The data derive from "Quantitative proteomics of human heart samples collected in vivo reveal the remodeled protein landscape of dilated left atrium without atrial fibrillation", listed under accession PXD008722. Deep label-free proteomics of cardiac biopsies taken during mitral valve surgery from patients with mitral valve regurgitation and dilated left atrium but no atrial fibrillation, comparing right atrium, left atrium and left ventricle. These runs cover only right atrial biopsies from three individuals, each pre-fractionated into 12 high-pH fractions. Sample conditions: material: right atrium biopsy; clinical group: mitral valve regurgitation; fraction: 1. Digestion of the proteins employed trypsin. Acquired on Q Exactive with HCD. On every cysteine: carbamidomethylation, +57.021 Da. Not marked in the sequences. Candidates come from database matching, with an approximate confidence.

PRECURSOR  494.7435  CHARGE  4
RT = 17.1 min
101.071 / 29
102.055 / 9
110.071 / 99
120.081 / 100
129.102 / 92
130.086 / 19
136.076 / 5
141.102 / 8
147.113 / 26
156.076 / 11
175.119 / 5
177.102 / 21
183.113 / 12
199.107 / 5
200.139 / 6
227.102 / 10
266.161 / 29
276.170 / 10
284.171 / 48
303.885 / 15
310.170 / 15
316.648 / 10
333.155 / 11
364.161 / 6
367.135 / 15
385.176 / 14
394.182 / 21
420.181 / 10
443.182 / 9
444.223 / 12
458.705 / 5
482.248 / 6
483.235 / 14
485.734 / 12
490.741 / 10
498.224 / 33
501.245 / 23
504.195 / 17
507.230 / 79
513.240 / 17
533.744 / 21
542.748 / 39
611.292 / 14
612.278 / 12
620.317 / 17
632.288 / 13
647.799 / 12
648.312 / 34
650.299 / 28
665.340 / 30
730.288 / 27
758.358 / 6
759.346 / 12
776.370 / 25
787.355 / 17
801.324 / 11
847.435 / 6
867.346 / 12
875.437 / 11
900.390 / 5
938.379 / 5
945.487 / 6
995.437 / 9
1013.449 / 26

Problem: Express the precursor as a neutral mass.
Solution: 1974.945 Da, obtained as 4 × (m/z − 1.00728).

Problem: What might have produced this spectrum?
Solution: QGFKGFQVAPEHHNDHK (0.99)

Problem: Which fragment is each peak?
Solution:
120.081 immonium F
110.071 immonium H
129.102 y1-18
507.230 y8(2+)
284.171 y2
542.748 y9(2+)
648.312 b6-17
498.224 y8-18(2+)
665.340 b6
101.071 a1
266.161 y2-18
650.299 y5
730.288 int(PEHHND)
1013.449 y8
147.113 y1
776.370 b7-17
501.245 b5-17
533.744 y9-18(2+)
394.182 y6(2+)
130.086 y1-17
504.195 int(HHND)
513.240 y4
787.355 y6
367.135 int(HND)
385.176 y6-18(2+)
632.288 y5-18
647.799 y11-17(2+)
444.223 b4-17
875.437 b8-17
333.155 b3
227.102 int(PE)
316.648 y5-18(2+)
276.170 int(FK)
995.437 y8-18
102.055 immonium E
364.161 int(PEH)
758.358 y13(2+)
945.487 b9-18
199.107 int(PE-28)
458.705 y7(2+)

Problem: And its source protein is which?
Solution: Cytoplasmic aconitate hydratase (ACO1, P21399), residues 397 to 413.

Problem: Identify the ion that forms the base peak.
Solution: mz=120.081; ion=immonium F; description=the immonium ion of phenylalanine